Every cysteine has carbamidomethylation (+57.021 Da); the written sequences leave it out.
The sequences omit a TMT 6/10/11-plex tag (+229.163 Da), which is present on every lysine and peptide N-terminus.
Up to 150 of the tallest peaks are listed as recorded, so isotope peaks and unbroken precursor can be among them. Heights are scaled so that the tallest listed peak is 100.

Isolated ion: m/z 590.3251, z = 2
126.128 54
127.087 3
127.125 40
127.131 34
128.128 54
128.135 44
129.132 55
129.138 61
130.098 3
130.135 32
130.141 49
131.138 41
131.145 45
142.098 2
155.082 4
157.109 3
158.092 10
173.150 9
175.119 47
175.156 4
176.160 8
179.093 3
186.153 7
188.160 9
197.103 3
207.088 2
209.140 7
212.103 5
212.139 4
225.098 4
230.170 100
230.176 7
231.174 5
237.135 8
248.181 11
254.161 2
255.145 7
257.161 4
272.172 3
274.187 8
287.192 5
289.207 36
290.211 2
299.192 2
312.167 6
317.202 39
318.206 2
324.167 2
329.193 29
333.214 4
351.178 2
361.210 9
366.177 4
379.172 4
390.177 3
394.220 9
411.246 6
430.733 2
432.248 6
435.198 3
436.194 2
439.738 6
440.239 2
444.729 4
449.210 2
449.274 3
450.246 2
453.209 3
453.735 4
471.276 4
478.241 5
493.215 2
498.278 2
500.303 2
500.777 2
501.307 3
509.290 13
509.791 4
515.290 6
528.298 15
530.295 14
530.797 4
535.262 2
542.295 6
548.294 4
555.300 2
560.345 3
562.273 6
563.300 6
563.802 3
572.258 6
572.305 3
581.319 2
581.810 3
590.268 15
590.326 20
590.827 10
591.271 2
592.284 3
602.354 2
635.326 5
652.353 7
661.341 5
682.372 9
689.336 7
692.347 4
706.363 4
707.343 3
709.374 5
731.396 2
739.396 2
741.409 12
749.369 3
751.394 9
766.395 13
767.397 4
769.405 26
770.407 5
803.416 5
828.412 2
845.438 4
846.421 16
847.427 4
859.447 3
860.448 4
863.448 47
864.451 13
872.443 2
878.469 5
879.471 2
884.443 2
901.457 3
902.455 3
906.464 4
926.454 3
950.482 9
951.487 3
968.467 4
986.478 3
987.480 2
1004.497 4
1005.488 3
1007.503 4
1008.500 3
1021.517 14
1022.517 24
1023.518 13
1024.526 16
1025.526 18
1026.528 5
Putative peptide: SPGGPGSHVR, probability 0.99
Calculated monoisotopic mass: 1178.6359 Da; Mass error: -0.2 ppm; Bond coverage: 9 of 9; Source protein: Tripartite motif-containing protein 3 (Trim3, Q9R1R2); Location: 437-446; Observed mass: 1178.636 Da; Order taken from the database: none
Identified fragments: [(126.128, "tag reporter"), (127.125, "tag reporter"), (127.131, "tag reporter"), (128.128, "tag reporter"), (128.135, "tag reporter"), (129.132, "tag reporter"), (129.138, "tag reporter"), (130.135, "tag reporter"), (130.141, "tag reporter"), (131.138, "tag reporter"), (131.145, "tag reporter"), (157.109, "y1-H2O"), (158.092, "y1-NH3"), (175.119, "y1"), (212.103, "internal PGG"), (230.170, "cleaved tag"), (231.174, "cleaved tag iso1"), (257.161, "y2-NH3"), (274.187, "y2"), (289.207, "a1"), (290.211, "a1 iso1"), (317.202, "b1"), (318.206, "b1 iso1"), (324.167, "internal SHV"), (366.177, "internal PGGPG"), (379.172, "internal PGSH"), (394.220, "y3-NH3"), (411.246, "y3"), (444.729, "b8-H2O^2"), (453.209, "internal PGGPGS"), (453.735, "b8^2"), (471.276, "b3"), (478.241, "internal PGSHV"), (498.278, "y4"), (500.303, "a4"), (528.298, "b4"), (555.300, "y5"), (581.319, "prec-H2O^2"), (581.810, "prec-NH3^2"), (590.326, "prec^2"), (590.827, "prec^2 iso1"), (635.326, "y6-NH3"), (652.353, "y6"), (682.372, "b6"), (692.347, "y7-NH3"), (709.374, "y7"), (741.409, "a7"), (749.369, "y8-NH3"), (751.394, "b7-H2O"), (766.395, "y8"), (767.397, "y8 iso1"), (769.405, "b7"), (770.407, "b7 iso1"), (845.438, "y9-H2O"), (846.421, "y9-NH3"), (847.427, "y9-NH3 iso1"), (863.448, "y9"), (864.451, "y9 iso1"), (878.469, "a8"), (879.471, "a8 iso1"), (906.464, "b8")]

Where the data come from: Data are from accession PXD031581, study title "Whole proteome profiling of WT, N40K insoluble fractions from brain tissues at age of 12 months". The origin of the sample is Mus musculus. Hippocampus extracted with RIPA; insoluble pellet in 8 M urea/2% SDS, in-gel digestion, TMT labeling, basic pH RP-HPLC into 80 fractions, 2.5 h C18 nanoLC gradient, Q Exactive HF data-dependent MS/MS. Experimental condition: run type: fraction series; material: hippocampus; time: 12 months of age; extract: RIPA-insoluble fraction (8 M urea, 2% SDS); tmt mix: wild type and N40K transgenic; fraction: 30. Digestion: trypsin. Fragmentation was carried out by HCD, with Q Exactive HF as the instrument.